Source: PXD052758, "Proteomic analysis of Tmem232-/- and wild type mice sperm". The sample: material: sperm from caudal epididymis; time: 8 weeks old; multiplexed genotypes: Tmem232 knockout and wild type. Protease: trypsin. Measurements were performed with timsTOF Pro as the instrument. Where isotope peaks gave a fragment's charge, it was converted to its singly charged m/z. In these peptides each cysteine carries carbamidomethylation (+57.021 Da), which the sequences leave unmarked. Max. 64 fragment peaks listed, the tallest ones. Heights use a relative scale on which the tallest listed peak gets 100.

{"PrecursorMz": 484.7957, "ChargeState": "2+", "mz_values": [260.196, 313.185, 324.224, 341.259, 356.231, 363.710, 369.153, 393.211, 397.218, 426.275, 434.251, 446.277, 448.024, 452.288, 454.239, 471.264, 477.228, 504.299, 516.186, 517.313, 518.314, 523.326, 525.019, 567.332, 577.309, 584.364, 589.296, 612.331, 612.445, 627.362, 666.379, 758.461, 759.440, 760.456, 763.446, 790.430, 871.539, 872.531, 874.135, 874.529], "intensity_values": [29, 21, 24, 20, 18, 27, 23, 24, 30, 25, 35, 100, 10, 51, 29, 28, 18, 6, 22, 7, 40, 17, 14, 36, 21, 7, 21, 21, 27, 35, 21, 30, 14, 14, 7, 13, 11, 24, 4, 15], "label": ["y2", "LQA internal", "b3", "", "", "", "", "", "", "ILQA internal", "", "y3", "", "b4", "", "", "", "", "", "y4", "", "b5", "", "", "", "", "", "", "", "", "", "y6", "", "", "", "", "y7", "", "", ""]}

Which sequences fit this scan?
  PILQAWLK (prob. 0.99)

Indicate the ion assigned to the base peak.
mz=446.277; ion=y3; description=the last 3 residues (WLK), charge 1+

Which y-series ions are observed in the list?
y2, y3, y4, y6 and y7.

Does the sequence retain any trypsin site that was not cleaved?
It has none.

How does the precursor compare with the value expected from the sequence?
Calculated m/z: 484.8000; error: -8.9 ppm.